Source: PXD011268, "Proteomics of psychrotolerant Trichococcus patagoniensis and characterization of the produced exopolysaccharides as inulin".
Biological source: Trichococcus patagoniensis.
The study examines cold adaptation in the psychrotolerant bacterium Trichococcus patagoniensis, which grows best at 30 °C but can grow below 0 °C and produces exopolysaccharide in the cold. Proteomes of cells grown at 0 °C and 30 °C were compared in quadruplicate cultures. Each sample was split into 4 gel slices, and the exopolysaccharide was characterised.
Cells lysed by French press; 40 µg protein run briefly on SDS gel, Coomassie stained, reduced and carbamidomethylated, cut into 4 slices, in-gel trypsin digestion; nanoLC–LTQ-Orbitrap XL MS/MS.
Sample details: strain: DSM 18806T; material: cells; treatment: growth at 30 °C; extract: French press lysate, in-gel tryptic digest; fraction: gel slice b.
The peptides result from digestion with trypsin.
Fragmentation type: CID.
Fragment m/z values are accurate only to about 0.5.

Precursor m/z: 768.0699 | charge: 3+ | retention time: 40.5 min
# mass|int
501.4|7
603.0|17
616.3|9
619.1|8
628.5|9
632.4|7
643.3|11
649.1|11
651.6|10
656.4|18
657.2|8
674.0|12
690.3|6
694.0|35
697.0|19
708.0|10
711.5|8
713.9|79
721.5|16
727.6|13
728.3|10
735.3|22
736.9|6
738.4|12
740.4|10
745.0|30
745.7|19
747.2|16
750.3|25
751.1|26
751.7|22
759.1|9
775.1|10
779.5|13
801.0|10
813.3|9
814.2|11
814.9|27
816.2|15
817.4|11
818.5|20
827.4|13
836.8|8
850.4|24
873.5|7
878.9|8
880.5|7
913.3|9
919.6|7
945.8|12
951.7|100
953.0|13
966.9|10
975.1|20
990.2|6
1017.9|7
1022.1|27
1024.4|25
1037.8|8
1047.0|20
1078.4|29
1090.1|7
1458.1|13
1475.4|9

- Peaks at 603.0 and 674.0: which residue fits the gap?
  Gap 71.0: alanine (A), residue mass 71.0.

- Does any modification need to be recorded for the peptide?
  Yes, it bears oxidation on M9.

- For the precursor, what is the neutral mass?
  It is 2301.188 Da, since (m/z − 1.00728) × 3 gives that value.

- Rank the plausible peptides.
  RVPPMFVPM[Oxidation]AIGNMAAGNTAIK - 99%

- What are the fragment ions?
  b13++ at 713.9, y8 at 745.0, b21++ at 1078.4, b20++ at 1022.1, b15++ at 814.9, b16++ at 850.4, y19++ at 975.1, y6 at 603.0, y7 at 674.0, y15++ at 738.4, y15 at 1475.4, b11++ at 628.5, y13++ at 616.3, y7-NH3 or b12++ at 657.2, b11-H2O++ at 619.1, b17++ at 878.9, y10 at 990.2

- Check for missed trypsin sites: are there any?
  1; cleavage was missed after R1.

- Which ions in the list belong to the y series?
  y6, y7, y8, y10, y13, y15 and y19.

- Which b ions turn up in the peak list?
  b11, b13, b15, b16, b17, b20 and b21.